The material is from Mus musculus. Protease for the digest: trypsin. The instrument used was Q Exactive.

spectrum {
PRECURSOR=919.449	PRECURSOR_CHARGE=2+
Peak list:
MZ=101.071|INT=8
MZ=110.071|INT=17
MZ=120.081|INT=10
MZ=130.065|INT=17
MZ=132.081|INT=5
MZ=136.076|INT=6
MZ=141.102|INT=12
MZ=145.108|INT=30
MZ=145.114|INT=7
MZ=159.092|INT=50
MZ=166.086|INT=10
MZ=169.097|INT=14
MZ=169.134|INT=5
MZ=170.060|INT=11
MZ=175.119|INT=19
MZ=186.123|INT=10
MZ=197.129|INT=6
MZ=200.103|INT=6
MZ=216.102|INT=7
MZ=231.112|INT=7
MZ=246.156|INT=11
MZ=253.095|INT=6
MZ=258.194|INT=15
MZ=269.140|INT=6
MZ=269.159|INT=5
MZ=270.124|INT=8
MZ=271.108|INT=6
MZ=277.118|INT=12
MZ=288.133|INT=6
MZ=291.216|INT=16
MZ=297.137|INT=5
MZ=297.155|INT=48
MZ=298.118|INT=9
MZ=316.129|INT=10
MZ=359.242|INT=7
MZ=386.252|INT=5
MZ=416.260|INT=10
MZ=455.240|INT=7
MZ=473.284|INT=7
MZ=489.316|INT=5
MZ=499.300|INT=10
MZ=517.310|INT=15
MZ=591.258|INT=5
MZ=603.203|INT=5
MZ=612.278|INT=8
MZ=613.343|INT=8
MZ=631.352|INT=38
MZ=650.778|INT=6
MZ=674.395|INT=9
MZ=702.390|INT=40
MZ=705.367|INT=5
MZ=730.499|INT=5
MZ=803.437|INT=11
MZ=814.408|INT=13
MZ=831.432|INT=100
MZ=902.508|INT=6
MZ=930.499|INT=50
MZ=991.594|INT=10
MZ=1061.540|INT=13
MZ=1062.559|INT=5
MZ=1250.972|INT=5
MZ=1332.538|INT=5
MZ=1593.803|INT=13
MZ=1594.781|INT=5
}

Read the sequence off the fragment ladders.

The precursor's neutral mass is 1836.883 Da, given m/z 919.449 and charge 2+.

b series, read from the N-terminus, beginning at a proton (1.007):
b1 258.194: +257.187 = L/I with the terminal +144.10
b2 359.242: +101.048 = T
b3 416.260: +57.018 = G
b4 517.310: +101.050 = T
b5 631.352: +114.042 = N
b6 702.390: +71.038 = A
b7 831.432: +129.042 = E
b8 930.499: +99.067 = V
b9 1061.540: +131.041 = M
Delta mass, final b ion to full peptide (MH+ minus water): 758.34 = a gap of unknown composition

From these steps alone: [iTRAQ4plex]-LTGTNAEVM[gap 758.34]. Leu and Ile weigh the same, so both are written L.

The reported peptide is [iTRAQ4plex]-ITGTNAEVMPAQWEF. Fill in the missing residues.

PAQWEF weighs 758.339, for the gap of 758.34.
Total: 1836.884 Da calculated, 1836.883 Da from the precursor.

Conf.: near certain
Labelled peaks:
| m/z | ion |
|---|---|
| 101.071 | Q immonium |
| 120.081 | F immonium |
| 141.102 | int PA-CO |
| 145.108 | cleaved tag |
| 159.092 | W immonium |
| 166.086 | y1 |
| 169.097 | int PA |
| 200.103 | int AQ |
| 258.194 | b1 |
| 277.118 | y2-H2O |
| 288.133 | int WE-CO |
| 297.155 | int PAQ |
| 298.118 | int WE-H2O |
| 316.129 | int WE |
| 359.242 | b2 |
| 416.260 | b3 |
| 489.316 | a4 |
| 499.300 | b4-H2O |
| 517.310 | b4 |
| 591.258 | y4-H2O |
| 612.278 | int PAQWE |
| 613.343 | b5-H2O |
| 631.352 | b5 |
| 674.395 | a6 |
| 702.390 | b6 |
| 803.437 | a7 |
| 814.408 | b7-NH3 |
| 831.432 | b7 |
| 902.508 | a8 |
| 930.499 | b8 |
| 1061.540 | b9 |